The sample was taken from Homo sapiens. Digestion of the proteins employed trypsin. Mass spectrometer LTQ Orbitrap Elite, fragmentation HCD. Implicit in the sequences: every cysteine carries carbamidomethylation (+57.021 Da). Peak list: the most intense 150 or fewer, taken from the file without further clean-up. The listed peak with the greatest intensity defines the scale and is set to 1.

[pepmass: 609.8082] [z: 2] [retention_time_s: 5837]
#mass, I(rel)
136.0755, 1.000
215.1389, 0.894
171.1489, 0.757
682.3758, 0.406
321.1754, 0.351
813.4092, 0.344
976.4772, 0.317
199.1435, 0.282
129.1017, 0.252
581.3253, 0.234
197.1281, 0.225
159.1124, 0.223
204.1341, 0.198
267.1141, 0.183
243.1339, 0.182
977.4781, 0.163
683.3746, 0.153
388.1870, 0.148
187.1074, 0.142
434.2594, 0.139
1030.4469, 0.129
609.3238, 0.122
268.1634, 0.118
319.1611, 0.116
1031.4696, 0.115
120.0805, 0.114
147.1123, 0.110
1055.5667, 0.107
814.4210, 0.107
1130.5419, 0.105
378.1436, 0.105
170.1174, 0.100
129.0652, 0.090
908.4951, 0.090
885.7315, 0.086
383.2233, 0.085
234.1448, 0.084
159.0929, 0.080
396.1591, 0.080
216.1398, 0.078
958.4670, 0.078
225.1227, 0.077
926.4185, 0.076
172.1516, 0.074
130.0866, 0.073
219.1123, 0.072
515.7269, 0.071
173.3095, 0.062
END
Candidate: EIYMTFLSSK, 99%
Mods: none; Molecular formula: C56H87N11O17S; Monoisotopic mass: 1217.6002 Da; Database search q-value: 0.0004; Observed mass: 1217.602 Da; Residues the ladder does not order: E1-I2
Fragment assignments: 120.0805 -> F immonium | 129.1017 -> y1-H2O | 130.0866 -> y1-NH3 | 136.0755 -> Y immonium | 147.1123 -> y1 | 215.1389 -> a2 | 216.1398 -> a2 isotope | 225.1227 -> b2-H2O | 234.1448 -> y2 | 243.1339 -> b2 | 321.1754 -> y3 | 378.1436 -> int(YMT-H2O) | 388.1870 -> b3-H2O | 396.1591 -> int(YMT) | 434.2594 -> y4 | 581.3253 -> y5 | 682.3758 -> y6 | 683.3746 -> y6 isotope | 813.4092 -> y7 | 958.4670 -> y8-H2O | 976.4772 -> y8 | 977.4781 -> y8 isotope